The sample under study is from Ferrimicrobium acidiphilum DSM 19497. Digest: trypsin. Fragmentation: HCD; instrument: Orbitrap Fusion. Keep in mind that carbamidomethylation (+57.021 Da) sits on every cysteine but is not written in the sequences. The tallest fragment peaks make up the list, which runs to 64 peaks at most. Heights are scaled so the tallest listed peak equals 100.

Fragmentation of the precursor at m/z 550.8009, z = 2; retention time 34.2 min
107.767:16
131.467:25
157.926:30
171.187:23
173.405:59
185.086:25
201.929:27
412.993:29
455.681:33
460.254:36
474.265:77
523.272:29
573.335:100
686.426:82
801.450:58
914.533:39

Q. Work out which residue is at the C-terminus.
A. Arginine, written R.

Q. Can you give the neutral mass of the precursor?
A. Neutral mass = 2 × (m/z − 1.00728) = 1099.587 Da.

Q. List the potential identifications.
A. ADLDIVGEIR
How sure: secure, 99%
Other candidates: n/a

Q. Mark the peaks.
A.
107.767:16 [unassigned]
131.467:25 [unassigned]
157.926:30 [unassigned]
171.187:23 [unassigned]
173.405:59 [unassigned]
185.086:25 [unassigned]
201.929:27 [unassigned]
412.993:29 [unassigned]
455.681:33 [unassigned]
460.254:36 [unassigned]
474.265:77 [y4]
523.272:29 [unassigned]
573.335:100 [y5]
686.426:82 [y6]
801.450:58 [y7]
914.533:39 [y8]

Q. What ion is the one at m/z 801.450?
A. Peak m/z 801.450 -> y7: the last 7 residues (DIVGEIR), charge 1+.

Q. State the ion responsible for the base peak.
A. The peak at m/z 573.335 comes from y5, that is, the last 5 residues (VGEIR), charge 1+.

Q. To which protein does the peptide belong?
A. L-lysine--8-amino-7-oxononanoate transaminase (bioK1, A0A0D8FYE0), residues 359 to 368.